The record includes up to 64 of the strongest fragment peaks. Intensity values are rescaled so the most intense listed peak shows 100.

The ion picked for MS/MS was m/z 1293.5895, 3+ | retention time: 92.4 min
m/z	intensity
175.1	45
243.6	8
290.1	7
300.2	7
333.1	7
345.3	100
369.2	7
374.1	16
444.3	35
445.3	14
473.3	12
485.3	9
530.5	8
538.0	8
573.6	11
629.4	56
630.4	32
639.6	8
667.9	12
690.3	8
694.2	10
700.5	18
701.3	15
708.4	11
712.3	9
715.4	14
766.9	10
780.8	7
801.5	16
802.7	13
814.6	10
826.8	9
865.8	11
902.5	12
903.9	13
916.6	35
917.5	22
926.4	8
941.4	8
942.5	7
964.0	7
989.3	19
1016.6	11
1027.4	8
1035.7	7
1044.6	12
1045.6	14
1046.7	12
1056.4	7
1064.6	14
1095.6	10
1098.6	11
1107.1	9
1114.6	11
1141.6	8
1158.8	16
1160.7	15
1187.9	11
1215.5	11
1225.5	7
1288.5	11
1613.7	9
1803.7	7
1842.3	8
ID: GVMELYISDHPLDC(cam)LTC(cam)AANGDC(cam)ELQDTAGQVGLR
Estimated confidence: 90%
Elemental formula: C160H256N46O58S4
Monoisotopic mass: 3877.7379 Da
Precursor mass error: +2.2 ppm
Share of listed intensity explained: 42%
Cleavages seen: 10 of 34
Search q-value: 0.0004
Species: Methylorubrum extorquens
Stretches of unproven order: G1-H10, P11-A18, A19-L25, G30-Q31, G33-L34
Fragment assignments:
- y1, 175.1
- y3, 345.3
- y4, 444.3
- y4 13C, 445.3
- b10^2, 573.6
- y6, 629.4
- y7, 700.5
- y8, 801.5
- y17^2, 902.5
- y9, 916.6
- y9 13C, 917.5
- y10, 1044.6
- b14-NH3, 1613.7

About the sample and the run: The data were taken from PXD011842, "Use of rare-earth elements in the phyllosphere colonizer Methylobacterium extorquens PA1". Material from Methylorubrum extorquens PA1 was analysed. Sample details: strain: PA1; material: bacterial cells. The enzyme used for digestion was trypsin. These are HCD spectra acquired on Orbitrap Fusion. Expect fragment mass errors of up to 0.5 m/z.